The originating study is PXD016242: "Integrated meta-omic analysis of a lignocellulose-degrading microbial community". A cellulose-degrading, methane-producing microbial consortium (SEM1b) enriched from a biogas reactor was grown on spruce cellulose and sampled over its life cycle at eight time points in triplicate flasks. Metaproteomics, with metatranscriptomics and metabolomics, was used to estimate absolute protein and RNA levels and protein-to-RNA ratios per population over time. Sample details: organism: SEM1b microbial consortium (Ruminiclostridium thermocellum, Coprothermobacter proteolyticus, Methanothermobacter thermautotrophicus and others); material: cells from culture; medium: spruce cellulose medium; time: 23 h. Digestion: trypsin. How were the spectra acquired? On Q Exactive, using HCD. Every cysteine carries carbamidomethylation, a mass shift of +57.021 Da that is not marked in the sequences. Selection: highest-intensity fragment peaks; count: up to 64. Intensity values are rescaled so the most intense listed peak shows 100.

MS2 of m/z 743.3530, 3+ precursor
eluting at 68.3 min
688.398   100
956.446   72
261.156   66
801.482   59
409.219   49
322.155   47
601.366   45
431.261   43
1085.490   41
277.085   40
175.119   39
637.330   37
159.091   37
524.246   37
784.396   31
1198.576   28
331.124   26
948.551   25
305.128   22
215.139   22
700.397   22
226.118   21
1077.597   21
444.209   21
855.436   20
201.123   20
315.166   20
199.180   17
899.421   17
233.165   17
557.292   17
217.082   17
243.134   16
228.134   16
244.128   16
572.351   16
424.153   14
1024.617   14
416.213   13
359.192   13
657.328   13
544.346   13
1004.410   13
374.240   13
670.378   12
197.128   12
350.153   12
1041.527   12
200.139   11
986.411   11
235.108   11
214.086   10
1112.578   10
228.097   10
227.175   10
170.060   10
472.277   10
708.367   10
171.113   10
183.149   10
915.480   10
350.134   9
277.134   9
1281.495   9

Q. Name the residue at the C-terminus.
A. K, that is, lysine.

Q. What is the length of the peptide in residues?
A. 19 amino acid residues.

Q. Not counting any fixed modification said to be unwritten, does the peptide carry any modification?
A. Yes, modified as follows: oxidation on M9.

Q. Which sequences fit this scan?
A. {"WYEGYTGFM[Oxidation]EFLSGLGINK": "almost certain, 99%"}

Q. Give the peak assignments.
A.
  159.09 Imm-W
  228.13 GLG internal
  244.13 y2-NH3
  261.16 y2
  315.17 SGLG internal
  322.16 a2
  350.13 YEG internal
  350.15 b2
  374.24 y3
  424.15 FM[Oxidation]E internal
  431.26 y4
  544.35 y5
  601.37 y6
  688.40 y7
  801.48 y8
  948.55 y9
  986.41 b8-H2O
  1004.41 b8
  1077.60 y10

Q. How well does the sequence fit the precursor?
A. Error in ppm: +3.4 (calculated m/z 743.3505).